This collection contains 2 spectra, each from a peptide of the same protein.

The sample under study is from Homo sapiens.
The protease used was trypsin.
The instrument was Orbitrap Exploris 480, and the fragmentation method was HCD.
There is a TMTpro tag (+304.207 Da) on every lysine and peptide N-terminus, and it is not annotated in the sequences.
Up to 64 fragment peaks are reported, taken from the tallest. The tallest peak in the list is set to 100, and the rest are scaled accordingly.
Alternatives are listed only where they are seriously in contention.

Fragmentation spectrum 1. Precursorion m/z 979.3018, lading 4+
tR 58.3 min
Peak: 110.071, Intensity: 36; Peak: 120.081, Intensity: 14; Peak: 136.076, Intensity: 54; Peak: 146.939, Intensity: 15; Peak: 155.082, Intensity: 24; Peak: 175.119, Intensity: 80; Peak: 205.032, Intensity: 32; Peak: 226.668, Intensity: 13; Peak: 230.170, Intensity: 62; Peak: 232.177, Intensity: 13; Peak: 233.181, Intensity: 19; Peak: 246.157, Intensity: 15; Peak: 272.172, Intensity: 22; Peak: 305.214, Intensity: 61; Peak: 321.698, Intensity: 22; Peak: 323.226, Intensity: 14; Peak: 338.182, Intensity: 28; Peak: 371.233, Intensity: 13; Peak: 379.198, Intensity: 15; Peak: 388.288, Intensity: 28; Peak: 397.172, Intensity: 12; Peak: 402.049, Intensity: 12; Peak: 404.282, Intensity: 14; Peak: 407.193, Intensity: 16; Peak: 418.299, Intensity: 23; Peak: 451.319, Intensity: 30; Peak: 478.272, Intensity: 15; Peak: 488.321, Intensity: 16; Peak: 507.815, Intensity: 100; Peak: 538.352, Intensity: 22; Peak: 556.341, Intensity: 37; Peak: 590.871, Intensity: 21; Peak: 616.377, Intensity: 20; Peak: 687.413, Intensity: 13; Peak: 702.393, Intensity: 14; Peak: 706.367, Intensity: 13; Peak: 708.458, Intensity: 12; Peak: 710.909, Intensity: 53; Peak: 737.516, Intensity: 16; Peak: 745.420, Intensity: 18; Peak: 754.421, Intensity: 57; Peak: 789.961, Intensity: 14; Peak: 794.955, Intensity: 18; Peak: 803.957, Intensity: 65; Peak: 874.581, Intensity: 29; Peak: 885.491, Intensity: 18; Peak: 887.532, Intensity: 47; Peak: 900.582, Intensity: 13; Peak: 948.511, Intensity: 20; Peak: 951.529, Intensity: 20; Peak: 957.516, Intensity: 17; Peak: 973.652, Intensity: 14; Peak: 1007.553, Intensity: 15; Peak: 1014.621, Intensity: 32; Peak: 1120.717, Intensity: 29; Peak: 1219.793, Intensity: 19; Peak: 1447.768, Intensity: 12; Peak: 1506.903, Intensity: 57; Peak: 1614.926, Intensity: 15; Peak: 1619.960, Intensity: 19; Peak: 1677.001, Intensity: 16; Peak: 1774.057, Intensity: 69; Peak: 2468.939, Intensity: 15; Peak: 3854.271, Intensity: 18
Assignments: 175.119 y1 | 272.172 y2 | 874.581 y5 | 973.652 y6 | 1120.717 y7 | 1219.793 y8 | 1506.903 y11 | 1677.001 y13 | 1774.057 y14 | 887.532 y14++ | 737.516 b1 | 900.582 b2 | 1014.621 b4 | 507.815 b4++ | 556.341 b5++ | 710.909 b8++ | 754.421 b9++ | 803.957 b10++ | 885.491 b11++ | 957.516 b13++ | 702.393 b8-NH3++ | 745.420 b9-H2O++ | 794.955 b10-H2O++ | 948.511 b13-H2O++ | 155.082 internal-GP | 397.172 internal-PPDS | 407.193 internal-PPPD | 120.081 immonium F | 136.076 immonium Y | 305.214 cleaved tag
Best match: KYGGPPPDSVYSGVQPGIGTEVFVGKIPR (near certain)

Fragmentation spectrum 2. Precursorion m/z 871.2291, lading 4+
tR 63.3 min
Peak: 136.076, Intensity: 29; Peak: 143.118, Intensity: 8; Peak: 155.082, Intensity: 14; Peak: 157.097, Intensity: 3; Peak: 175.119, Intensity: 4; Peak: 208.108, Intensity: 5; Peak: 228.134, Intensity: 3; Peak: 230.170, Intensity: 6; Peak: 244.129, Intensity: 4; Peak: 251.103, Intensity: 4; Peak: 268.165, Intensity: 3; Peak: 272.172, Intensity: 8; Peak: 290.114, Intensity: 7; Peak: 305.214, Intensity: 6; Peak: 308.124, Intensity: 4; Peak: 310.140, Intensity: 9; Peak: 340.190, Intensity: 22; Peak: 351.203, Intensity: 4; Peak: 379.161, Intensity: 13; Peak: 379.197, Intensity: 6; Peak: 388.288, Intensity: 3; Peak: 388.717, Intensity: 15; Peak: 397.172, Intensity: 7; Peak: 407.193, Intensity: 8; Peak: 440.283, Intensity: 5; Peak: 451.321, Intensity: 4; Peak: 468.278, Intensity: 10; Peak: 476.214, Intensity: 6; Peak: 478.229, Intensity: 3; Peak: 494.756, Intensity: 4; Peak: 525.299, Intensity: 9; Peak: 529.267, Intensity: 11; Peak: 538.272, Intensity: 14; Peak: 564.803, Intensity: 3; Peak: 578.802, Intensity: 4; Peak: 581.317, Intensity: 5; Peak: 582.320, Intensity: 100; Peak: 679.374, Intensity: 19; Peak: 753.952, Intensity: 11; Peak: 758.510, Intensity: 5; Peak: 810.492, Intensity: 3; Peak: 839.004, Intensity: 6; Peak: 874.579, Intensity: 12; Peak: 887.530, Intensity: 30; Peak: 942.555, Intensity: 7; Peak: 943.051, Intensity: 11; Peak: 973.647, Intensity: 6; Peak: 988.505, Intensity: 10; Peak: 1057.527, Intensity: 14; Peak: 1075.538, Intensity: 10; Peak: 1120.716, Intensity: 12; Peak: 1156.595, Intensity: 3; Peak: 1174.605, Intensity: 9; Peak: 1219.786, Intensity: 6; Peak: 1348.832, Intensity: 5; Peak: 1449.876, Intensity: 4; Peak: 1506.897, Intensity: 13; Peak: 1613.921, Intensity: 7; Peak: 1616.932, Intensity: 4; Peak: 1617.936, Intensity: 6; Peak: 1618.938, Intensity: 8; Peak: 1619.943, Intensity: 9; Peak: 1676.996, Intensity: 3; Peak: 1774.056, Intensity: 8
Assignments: 175.119 y1 | 272.172 y2 | 874.579 y5 | 973.647 y6 | 1120.716 y7 | 1219.786 y8 | 1348.832 y9 | 1449.876 y10 | 1506.897 y11 | 753.952 y11++ | 810.492 y12++ | 1676.996 y13 | 839.004 y13++ | 1774.056 y14 | 887.530 y14++ | 468.278 b1 | 525.299 b2 | 582.320 b3 | 679.374 b4 | 988.505 b7 | 1075.538 b8 | 1174.605 b9 | 942.555 y15-H2O++ | 943.051 y15-NH3++ | 1057.527 b8-H2O | 1156.595 b9-H2O | 440.283 a1 | 155.082 internal-GP | 157.097 internal-GV | 228.134 internal-VQ | 244.129 internal-SGV | 251.103 internal-YS | 268.165 internal-PGI | 290.114 internal-YSG-H2O | 308.124 internal-YSG | 310.140 internal-PPD | 397.172 internal-PPDS | 407.193 internal-PPPD | 136.076 immonium Y | 305.214 cleaved tag
Best match: YGGPPPDSVYSGVQPGIGTEVFVGKIPR (near certain)

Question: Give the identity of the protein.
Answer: Heterogeneous nuclear ribonucleoprotein R (HNRNPR, O43390).

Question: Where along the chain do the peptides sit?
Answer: KYGGPPPDSVYSGVQPGIGTEVFVGKIPR (146-174), YGGPPPDSVYSGVQPGIGTEVFVGKIPR (147-174).

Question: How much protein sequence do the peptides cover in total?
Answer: 29 of 633 residues covered (5%).